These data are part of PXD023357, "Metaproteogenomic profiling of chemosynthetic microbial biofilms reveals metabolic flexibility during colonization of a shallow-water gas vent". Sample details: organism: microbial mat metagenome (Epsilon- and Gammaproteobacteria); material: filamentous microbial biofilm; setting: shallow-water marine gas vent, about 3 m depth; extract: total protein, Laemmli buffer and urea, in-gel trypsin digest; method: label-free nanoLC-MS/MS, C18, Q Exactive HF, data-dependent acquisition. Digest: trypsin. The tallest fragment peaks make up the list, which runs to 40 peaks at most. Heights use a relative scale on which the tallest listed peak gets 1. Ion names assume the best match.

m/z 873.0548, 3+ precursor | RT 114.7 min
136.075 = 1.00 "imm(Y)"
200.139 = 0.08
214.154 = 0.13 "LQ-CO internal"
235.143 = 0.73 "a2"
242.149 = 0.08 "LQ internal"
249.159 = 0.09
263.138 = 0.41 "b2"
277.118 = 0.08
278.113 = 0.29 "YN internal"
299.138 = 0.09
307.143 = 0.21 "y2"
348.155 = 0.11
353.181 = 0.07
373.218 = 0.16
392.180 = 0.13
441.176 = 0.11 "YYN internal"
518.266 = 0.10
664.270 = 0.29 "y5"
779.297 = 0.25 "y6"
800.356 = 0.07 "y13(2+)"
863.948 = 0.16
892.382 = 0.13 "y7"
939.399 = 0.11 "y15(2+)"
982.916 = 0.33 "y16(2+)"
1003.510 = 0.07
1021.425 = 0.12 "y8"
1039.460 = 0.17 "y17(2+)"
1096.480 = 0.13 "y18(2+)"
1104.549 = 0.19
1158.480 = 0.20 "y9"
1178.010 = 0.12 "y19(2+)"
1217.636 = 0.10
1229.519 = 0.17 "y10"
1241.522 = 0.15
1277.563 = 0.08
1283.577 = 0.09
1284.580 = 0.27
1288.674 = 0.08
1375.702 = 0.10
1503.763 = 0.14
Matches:
1. VYYNLSYDELQAHEIN[+0.9840]NNEC[+57.0215]K [0.95]
Modifications: deamidation on N16 and carbamidomethylation on C20 | Precursor error: -0.5 ppm | Bond coverage: 13 of 20 | Order not shown by the fragments: V1-Y2, Y7-D8, E9-Q11, N17-E19, C20-K21